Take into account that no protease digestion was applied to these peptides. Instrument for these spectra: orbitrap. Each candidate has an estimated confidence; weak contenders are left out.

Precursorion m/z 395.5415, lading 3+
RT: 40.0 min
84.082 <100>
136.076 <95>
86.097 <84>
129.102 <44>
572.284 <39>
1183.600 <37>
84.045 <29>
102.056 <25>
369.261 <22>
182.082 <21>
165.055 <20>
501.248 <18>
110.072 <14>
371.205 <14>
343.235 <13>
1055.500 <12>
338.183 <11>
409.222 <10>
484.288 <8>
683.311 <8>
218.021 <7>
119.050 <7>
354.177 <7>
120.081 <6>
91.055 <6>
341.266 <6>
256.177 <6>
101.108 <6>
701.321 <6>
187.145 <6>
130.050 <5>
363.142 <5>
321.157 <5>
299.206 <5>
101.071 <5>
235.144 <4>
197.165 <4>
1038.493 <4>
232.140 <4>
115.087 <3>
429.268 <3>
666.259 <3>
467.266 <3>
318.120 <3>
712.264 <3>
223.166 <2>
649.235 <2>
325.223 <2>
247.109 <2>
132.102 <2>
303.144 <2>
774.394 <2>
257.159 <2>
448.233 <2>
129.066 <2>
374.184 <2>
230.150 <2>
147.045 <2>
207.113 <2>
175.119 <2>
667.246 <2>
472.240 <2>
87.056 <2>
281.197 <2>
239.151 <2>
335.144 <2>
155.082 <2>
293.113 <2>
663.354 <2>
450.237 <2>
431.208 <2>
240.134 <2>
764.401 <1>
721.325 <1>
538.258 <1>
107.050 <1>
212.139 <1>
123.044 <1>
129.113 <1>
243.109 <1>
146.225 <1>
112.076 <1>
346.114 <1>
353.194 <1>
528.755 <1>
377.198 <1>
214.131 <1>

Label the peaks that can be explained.
182.08 (y1 +Y), 338.18 (y2 +R), 501.25 (y3 +Y), 572.28 (y4 +A), 701.32 (y5 +E), 528.76 (y8++ +QNL), 257.16 (b2 +KQ), 371.21 (b3 +N), 484.29 (b4 +L), 321.16 (y2-NH3), 683.31 (y5-H2O), 1038.49 (y8-H2O), 239.15 (b2-H2O), 240.13 (b2-NH3), 120.08 (b2-H2O++), 353.19 (b3-H2O), 354.18 (b3-NH3), 467.27 (b4-NH3), 101.11 (a1), 243.11 (internal QN), 84.05 (Imm-E-H2O), 84.08 (Imm-K-NH3), 86.10 (Imm-L/I), 87.06 (Imm-N), 101.07 (Imm-Q), 102.06 (Imm-E), 129.11 (Imm-R), 136.08 (Imm-Y)

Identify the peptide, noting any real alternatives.
KQNLEAYRY 99%